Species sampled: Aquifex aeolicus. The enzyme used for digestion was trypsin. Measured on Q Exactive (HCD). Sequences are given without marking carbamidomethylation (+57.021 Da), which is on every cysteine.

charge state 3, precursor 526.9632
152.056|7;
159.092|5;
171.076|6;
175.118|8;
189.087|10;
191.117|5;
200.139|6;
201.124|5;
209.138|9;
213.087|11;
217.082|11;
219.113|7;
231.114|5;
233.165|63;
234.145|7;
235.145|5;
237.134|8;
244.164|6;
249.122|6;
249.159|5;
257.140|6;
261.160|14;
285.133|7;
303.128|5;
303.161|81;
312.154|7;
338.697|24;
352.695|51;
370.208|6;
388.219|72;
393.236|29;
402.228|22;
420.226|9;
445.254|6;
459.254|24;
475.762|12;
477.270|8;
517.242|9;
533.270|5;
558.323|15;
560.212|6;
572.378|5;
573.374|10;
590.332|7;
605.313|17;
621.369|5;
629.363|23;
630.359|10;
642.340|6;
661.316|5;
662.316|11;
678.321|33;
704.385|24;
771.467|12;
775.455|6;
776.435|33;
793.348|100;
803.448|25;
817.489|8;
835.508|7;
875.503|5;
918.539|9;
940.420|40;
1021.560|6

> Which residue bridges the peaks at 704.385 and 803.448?
Peak-to-peak difference 99.063; matches valine (V), residue mass 99.068.

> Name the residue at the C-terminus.
K, lysine.

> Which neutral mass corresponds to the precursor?
From (m/z − 1.00728) × 3 we get 1577.868 Da.

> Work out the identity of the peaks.
int(FA-28) 191.12, int(PD) 213.09, int(FA) 219.11, y2 234.15, b4-17^2+ 237.13, b5^2+ 303.16, int(PDV) 312.15, b6^2+ 352.70, y4-18 370.21, y4 388.22, b3 393.24, b7^2+ 402.23, y5 459.25, b8^2+ 475.76, y6 558.32, b5 605.31, y7 629.36, b6 704.39, a7 775.46, y8 776.44, b7 803.45, y9 875.50, b9 1021.56

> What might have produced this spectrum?
RVHPDVVFAVAPGSK
Est. probability: 0.99
Probably co-isolated: LFDGSNWSK (2+, m/z 527.25): b2 261.16, y3 420.23, y6 678.32, y7 793.35, y8 940.42